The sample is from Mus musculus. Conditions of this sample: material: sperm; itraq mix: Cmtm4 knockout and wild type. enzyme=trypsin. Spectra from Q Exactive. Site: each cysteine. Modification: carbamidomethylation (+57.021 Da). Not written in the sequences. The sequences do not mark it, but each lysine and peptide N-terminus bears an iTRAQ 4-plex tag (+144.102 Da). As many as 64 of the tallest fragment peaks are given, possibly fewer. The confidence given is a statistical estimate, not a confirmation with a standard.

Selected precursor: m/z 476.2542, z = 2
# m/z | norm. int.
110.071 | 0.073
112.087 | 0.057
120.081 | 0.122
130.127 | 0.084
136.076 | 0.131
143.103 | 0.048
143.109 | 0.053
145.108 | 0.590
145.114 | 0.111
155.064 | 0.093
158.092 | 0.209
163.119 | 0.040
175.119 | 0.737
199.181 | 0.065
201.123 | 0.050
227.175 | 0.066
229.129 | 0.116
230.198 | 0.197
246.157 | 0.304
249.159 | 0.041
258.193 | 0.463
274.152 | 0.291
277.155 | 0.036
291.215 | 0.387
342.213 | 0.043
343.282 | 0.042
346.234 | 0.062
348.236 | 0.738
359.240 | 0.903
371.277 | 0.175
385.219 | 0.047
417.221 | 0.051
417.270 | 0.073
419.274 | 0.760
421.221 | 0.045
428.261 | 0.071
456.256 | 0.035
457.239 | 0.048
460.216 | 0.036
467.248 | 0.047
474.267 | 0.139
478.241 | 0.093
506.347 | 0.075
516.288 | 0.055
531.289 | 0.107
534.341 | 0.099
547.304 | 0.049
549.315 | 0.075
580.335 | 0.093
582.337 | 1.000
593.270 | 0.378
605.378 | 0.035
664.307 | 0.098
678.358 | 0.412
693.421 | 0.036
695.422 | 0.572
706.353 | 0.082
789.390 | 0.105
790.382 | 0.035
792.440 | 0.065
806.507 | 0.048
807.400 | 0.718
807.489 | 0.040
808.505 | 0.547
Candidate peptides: {"EEGFGLR": "probable", "EADFVAR": "unlikely"}
Elemental formula: C39[13C]3H66N11[15N]O13
Calculated monoisotopic mass: 950.4943 Da
Precursor error: -0.5 ppm
Intensity explained: 24%
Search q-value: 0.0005
Protein match: Actin-histidine N-methyltransferase (Setd3, Q91WC0)
Species: Mus musculus
Explained peaks for the leading candidate:
112.087  immonium R-NH3
120.081  immonium F
145.108  intact tag
158.092  y1-NH3
175.119  y1
246.157  a1
274.152  b1
460.216  b3
467.248  precursor-H2O(2+)
549.315  y5
664.307  b5
678.358  y6